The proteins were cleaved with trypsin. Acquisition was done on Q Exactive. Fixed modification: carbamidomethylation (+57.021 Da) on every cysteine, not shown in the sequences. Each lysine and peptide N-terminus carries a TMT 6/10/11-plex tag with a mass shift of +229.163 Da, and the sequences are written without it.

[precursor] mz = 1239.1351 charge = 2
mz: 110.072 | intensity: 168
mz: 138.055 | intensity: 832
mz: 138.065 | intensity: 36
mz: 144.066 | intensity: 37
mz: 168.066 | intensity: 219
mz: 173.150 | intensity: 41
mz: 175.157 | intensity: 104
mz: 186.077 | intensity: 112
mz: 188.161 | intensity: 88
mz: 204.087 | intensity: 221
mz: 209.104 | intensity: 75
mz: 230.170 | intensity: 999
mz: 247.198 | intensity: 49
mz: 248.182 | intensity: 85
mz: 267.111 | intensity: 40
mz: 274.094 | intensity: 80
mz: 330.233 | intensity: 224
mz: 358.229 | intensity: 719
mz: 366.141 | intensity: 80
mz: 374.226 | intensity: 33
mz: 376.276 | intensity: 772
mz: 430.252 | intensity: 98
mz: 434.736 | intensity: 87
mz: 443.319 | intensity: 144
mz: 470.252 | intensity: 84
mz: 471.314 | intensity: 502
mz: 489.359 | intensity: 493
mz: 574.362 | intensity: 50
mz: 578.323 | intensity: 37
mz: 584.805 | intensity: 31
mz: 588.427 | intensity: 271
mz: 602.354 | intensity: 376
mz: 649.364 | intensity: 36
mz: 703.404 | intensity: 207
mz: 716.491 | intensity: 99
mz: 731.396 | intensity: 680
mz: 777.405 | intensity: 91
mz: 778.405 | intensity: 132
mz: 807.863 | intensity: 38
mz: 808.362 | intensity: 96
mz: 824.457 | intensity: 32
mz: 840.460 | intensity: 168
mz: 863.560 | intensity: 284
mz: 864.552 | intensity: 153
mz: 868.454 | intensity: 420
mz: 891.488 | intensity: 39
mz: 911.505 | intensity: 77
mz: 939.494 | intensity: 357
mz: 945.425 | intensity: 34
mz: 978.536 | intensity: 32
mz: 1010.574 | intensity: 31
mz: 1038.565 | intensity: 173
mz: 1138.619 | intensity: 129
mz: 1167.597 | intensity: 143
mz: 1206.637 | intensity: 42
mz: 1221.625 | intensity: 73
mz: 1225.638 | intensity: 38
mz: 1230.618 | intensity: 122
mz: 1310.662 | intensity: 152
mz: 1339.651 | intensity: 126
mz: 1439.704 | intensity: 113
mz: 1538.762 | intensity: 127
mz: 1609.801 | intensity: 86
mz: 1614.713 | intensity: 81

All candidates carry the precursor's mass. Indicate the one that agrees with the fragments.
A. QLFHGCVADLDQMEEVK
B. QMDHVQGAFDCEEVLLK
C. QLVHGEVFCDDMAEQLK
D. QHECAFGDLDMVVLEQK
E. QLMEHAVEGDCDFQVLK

Choice E (QLMEHAVEGDCDFQVLK).

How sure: 0.99
Peak labels: 110.072 immonium H | 209.104 int HA | 230.170 intact tag | 267.111 int EH | 330.233 a1 | 358.229 b1 | 376.276 y1 | 443.319 a2 | 471.314 b2 | 489.359 y2 | 574.362 a3 | 588.427 y3 | 602.354 b3 | 703.404 a4 | 716.491 y4 | 731.396 b4 | 807.863 b12++ | 840.460 a5 | 863.560 y5 | 868.454 b5 | 939.494 b6 | 945.425 b14++ | 1038.565 b7 | 1138.619 y7 | 1167.597 b8 | 1230.618 parent-NH3++ | 1310.662 y9 | 1339.651 b10 | 1439.704 y10 | 1538.762 y11 | 1609.801 y12 | 1614.713 b12